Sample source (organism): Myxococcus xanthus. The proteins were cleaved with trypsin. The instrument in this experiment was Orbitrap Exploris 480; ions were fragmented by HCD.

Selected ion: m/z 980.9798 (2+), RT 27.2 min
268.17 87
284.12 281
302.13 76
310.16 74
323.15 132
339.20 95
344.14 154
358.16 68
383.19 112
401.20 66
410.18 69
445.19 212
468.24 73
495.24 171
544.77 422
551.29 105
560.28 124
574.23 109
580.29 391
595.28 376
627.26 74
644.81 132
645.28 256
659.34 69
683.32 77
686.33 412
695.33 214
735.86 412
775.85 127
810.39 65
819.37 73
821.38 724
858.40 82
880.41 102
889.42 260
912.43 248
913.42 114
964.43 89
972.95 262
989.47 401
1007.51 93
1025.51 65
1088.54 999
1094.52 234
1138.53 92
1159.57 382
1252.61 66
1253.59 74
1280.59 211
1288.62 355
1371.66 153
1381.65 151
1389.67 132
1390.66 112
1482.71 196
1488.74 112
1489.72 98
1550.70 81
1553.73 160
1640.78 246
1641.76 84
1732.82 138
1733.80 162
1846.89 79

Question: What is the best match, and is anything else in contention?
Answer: HLQTDPEPAVAETVEDLP, 0.99

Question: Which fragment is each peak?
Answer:
268.17,int PAV
284.12,int AET-H2O
302.13,int AET
339.20,int PAVA
344.14,int VED
358.16,int EDL
401.20,int VAET
445.19,int TVED
468.24,int PAVAE
495.24,b(9)^2
544.77,b(10)^2
580.29,b(11)^2
595.28,b(5)
644.81,b(12)^2
686.33,b(13)-H2O^2
695.33,b(13)^2
735.86,b(14)-H2O^2
821.38,b(7)
858.40,b(16)-NH3^2
989.47,b(9)
1025.51,y(10)-H2O
1088.54,b(10)
1159.57,b(11)
1288.62,b(12)
1371.66,b(13)-H2O
1389.67,b(13)
1488.74,b(14)
1732.82,b(16)

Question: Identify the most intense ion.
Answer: The ion b(10) accounts for m/z 1088.54: the first 10 residues (HLQTDPEPAV), charge 1+.

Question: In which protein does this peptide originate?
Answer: histidine kinase (asgA476, Q50853), residues 188 to 205.

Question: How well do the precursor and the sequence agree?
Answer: The expected m/z is 980.9786, making the error +1.3 ppm.